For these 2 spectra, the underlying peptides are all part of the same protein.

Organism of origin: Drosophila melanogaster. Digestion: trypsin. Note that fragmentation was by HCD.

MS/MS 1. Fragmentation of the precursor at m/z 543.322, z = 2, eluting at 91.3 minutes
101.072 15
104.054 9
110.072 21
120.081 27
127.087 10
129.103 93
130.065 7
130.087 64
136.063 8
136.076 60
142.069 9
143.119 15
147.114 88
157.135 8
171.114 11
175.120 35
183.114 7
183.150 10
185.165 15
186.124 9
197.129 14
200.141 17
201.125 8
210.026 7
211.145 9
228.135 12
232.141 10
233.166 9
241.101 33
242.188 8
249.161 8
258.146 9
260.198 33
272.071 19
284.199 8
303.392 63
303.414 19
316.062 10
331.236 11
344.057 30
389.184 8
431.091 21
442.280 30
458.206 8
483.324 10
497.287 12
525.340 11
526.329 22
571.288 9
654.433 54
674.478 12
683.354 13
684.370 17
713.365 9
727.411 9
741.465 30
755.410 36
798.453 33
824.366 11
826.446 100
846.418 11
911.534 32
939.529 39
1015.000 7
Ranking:
1. ERDGILAALK - 98%
Explained peaks: 129.103 (y1-18); 130.087 (y1-17); 147.114 (y1); 242.188 (y2-18); 260.198 (y2); 284.199 (internal GIL); 331.236 (y3); 458.206 (b4); 571.288 (b5); 684.370 (b6); 727.411 (a7); 755.410 (b7); 798.453 (a8); 826.446 (b8); 911.534 (a9); 939.529 (b9)

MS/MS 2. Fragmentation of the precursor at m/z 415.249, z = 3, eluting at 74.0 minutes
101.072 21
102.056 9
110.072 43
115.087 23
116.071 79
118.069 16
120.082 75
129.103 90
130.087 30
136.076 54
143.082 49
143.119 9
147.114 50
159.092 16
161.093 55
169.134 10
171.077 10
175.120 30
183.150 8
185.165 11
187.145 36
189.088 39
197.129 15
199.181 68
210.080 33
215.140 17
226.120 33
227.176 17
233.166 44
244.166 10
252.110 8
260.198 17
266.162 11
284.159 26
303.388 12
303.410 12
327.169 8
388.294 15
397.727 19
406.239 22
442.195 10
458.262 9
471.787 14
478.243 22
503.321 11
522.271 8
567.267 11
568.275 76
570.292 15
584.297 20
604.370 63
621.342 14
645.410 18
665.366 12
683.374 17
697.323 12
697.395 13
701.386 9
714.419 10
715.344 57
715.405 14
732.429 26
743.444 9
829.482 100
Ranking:
1. STILPQTDKLK - 99%
Explained peaks: 101.072 (Q immonium); 129.103 (y1-18); 130.087 (y1-17); 147.114 (y1); 161.093 (a2); 171.077 (b2-18); 189.088 (b2); 260.198 (y2); 284.159 (b3-18); 327.169 (internal PQT); 388.294 (y3); 406.239 (y7-18(2+)); 442.195 (internal PQTD); 458.262 (internal TDKL); 471.787 (y8(2+)); 503.321 (y4); 570.292 (internal PQTDK); 604.370 (y5); 683.374 (internal PQTDKL); 714.419 (y6-18); 715.405 (y6-17); 732.429 (y6); 829.482 (y7)

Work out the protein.
alanine transaminase (Alat, Q9VYD9).

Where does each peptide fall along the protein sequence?
ERDGILAALK (457-466), STILPQTDKLK (547-557).

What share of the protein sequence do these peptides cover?
Out of 575 residues, 21; that is 4%.